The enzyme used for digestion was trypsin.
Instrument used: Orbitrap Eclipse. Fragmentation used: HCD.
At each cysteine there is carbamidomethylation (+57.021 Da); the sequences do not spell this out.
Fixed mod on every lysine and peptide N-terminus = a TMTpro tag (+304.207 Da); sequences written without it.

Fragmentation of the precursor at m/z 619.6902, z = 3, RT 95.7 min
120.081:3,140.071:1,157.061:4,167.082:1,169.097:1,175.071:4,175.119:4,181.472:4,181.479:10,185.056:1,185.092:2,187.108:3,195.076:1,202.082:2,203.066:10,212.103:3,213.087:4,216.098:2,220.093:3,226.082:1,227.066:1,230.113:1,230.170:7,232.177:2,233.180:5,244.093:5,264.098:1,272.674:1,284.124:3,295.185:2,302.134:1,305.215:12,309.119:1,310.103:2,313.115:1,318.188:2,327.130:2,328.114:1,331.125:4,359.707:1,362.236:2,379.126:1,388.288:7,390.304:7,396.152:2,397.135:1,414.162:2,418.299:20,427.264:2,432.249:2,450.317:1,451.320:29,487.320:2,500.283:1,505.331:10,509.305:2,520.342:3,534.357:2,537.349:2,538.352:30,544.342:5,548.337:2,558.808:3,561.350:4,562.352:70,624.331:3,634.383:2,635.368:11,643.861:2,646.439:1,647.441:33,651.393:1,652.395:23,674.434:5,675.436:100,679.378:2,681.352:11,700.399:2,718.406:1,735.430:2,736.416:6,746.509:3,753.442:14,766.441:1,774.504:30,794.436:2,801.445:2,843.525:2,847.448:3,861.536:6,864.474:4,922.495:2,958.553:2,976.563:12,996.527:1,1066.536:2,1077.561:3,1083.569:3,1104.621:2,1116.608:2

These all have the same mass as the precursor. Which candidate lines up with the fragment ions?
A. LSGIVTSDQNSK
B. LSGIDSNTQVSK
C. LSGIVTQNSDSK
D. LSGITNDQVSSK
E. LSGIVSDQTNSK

E
The matched b and y ions number 9 for A, 6 for B, 8 for C, 6 for D and 14 for E.

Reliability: 99%
Assigned peaks:
m/z 451.320: y1
m/z 538.352: y2
m/z 652.395: y3
m/z 753.442: y4
m/z 996.527: y6
m/z 1083.569: y7
m/z 418.299: b1
m/z 505.331: b2
m/z 562.352: b3
m/z 675.436: b4
m/z 774.504: b5
m/z 861.536: b6
m/z 976.563: b7
m/z 1104.621: b8
m/z 520.342: y2-H2O
m/z 634.383: y3-H2O
m/z 635.368: y3-NH3
m/z 318.188: y3-NH3++
m/z 735.430: y4-H2O
m/z 736.416: y4-NH3
m/z 864.474: y5-NH3
m/z 432.249: y5-H2O++
m/z 1066.536: y7-NH3
m/z 487.320: b2-H2O
m/z 544.342: b3-H2O
m/z 843.525: b6-H2O
m/z 958.553: b7-H2O
m/z 390.304: a1
m/z 534.357: a3
m/z 647.441: a4
m/z 746.509: a5
m/z 169.097: int(VS-H2O)
m/z 175.071: int(SD-CO)
m/z 185.056: int(SD-H2O)
m/z 187.108: int(VS)
m/z 202.082: int(NS)
m/z 203.066: int(SD)
m/z 212.103: int(QT-H2O)
m/z 216.098: int(TN)
m/z 230.113: int(QT)
m/z 244.093: int(DQ)
m/z 284.124: int(VSD-H2O)
m/z 302.134: int(VSD)
m/z 313.115: int(SDQ-H2O)
m/z 331.125: int(SDQ)
m/z 305.215: cleaved tag